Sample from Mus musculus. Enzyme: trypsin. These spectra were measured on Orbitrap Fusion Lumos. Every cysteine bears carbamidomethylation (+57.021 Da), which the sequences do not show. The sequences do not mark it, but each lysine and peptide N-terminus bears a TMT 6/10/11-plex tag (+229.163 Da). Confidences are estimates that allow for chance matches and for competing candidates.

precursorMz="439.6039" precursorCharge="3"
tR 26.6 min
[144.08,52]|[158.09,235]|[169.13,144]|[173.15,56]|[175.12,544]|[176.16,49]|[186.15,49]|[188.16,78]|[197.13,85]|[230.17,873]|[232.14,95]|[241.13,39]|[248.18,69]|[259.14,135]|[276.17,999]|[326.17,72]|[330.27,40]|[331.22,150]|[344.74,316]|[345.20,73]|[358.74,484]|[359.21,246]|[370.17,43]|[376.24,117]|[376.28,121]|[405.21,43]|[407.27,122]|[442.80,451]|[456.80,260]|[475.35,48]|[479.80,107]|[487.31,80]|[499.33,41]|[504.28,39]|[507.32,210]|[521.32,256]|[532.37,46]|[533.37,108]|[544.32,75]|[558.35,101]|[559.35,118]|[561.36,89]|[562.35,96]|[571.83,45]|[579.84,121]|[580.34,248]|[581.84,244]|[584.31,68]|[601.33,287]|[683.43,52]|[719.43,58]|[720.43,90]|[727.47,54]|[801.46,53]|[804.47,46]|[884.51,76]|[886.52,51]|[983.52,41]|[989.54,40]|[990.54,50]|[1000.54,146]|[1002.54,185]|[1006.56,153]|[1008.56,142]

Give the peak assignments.
276.17 [y2], 230.17 [tag ion], 175.12 [y1], 358.74 [b2++], 601.33 [y5], 456.80 [b4++], 521.32 [b5++], 359.21 [b1], 158.09 [y1-NH3], 331.22 [a1], 169.13 [internal-PV-CO], 259.14 [y2-NH3], 407.27 [b3++], 479.80 [y6++], 197.13 [internal-PV], 326.17 [internal-PVE], 584.31 [y5-NH3], 683.43 [internal-KPVE], 405.21 [y3], 504.28 [y4]

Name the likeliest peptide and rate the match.
EKPVETR (0.99)

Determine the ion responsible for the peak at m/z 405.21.
m/z 405.21 = y3; the last 3 residues (ETR), charge 1+.

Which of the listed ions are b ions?
b1, b2, b3, b4 and b5.

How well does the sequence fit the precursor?
A theoretical m/z of 439.6028 puts the error at +2.5 ppm.

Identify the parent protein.
Tropomodulin-2 (Tmod2, Q9JKK7), residues 102 to 108.